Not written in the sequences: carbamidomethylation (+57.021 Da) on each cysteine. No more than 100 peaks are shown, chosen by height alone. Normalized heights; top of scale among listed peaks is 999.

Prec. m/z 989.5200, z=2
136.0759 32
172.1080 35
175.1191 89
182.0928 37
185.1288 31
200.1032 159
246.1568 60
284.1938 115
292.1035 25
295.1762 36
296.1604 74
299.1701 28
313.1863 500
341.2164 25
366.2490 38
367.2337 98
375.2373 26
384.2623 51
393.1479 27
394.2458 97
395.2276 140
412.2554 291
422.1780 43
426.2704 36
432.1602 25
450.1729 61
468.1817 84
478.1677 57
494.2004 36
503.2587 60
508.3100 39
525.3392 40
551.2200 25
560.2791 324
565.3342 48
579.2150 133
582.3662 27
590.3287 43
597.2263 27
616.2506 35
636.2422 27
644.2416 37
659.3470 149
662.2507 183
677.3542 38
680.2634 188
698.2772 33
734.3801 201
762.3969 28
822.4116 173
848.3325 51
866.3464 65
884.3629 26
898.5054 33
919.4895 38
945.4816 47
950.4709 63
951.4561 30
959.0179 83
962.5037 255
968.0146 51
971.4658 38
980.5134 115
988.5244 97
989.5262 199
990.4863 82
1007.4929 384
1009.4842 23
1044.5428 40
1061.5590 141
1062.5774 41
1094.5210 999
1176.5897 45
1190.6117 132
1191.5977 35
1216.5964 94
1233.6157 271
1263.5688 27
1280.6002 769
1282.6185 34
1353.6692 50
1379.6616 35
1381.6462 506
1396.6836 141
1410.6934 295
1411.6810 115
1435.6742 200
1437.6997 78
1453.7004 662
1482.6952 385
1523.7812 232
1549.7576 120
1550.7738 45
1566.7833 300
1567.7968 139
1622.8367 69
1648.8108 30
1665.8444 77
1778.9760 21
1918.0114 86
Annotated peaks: 175.1191 y1, 375.2373 y3, 590.3287 y5, 677.3542 y6, 734.3801 y7, 962.5037 y9, 1061.5590 y10, 1176.5897 y11, 1233.6157 y12, 1396.6836 y13, 1453.7004 y14, 1566.7833 y15, 1665.8444 y16, 200.1032 b2, 313.1863 b3, 412.2554 b4, 525.3392 b5, 582.3662 b6, 659.3470 y6-H2O, 945.4816 y9-NH3, 1044.5428 y10-NH3, 1216.5964 y12-NH3, 1379.6616 y13-NH3, 1435.6742 y14-H2O, 1549.7576 y15-NH3, 1648.8108 y16-NH3, 182.0928 b2-H2O, 295.1762 b3-H2O, 296.1604 b3-NH3, 394.2458 b4-H2O, 395.2276 b4-NH3, 508.3100 b5-NH3, 565.3342 b6-NH3, 172.1080 a2, 384.2623 a4, 980.5134 prec-H2O^2, 989.5262 prec^2, 185.1288 internal AL, 136.0759 imm. Y, 1550.7738 y15-NH3 isotope, 1567.7968 y15 isotope
Best match: QALVIGYGDVGK[Carbamyl]GSSQSLR
Reliability: very likely, 90%
Other possibilities: -
PTMs: carbamylation on K12
Monoisotopic mass: 1977.0280 Da
Matched intensity: 42%
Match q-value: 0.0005
Taxon: Pseudomonas aeruginosa

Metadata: Taxon: Pseudomonas aeruginosa BWHPSA046. Experimental condition: strain: PAO1; material: total cell lysate; extract: streptavidin enrichment of desthiobiotin-clicked proteins. Cleavage enzyme: trypsin. The spectra were recorded on Q Exactive Plus. Multiply charged fragments may be listed at their singly charged m/z, since the data were charge-deconvoluted.